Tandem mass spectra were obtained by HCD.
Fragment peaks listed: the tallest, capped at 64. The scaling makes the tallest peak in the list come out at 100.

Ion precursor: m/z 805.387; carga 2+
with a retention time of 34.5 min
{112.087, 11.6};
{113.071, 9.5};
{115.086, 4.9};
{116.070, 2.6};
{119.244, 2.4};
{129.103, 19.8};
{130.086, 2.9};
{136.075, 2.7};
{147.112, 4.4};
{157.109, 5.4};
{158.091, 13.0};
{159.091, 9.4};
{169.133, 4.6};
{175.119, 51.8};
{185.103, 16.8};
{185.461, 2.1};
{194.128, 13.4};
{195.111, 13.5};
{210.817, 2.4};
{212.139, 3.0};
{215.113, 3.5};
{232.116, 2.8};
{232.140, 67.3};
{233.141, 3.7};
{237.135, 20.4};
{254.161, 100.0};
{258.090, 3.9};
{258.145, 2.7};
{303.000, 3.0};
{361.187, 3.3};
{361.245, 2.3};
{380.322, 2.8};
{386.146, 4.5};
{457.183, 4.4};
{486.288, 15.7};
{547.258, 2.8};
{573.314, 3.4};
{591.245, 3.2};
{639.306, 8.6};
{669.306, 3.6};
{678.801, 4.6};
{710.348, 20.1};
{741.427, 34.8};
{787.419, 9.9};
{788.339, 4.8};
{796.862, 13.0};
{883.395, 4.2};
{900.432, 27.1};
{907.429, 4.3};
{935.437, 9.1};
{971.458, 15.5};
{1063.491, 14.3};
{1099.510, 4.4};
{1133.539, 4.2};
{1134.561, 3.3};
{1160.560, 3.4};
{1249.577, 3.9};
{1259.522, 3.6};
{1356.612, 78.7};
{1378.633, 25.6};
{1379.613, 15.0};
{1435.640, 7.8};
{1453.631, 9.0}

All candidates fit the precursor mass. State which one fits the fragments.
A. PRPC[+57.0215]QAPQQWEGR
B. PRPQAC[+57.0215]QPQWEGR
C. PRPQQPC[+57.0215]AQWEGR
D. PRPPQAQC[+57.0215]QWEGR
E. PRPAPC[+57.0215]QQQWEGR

PRPC[+57.0215]QAPQQWEGR, labeled A.

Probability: 99%
Fragment ions:
112.087 → immonium R-NH3
157.109 → y1-H2O
158.091 → y1-NH3
159.091 → immonium W
175.119 → y1
215.113 → y2-NH3
232.140 → y2
233.141 → y2 isotope
237.135 → b2-NH3
254.161 → b2
258.090 → int(PC[+57.0215])
361.187 → y3
457.183 → int(PC[+57.0215]QA)
547.258 → y4
639.306 → b5
678.801 → y11 2+
710.348 → b6
796.862 → precursor-NH3 2+
883.395 → y7-NH3
900.432 → y7
935.437 → b8
971.458 → y8
1063.491 → b9
1099.510 → y9
1249.577 → b10
1356.612 → y11
1378.633 → b11
1435.640 → b12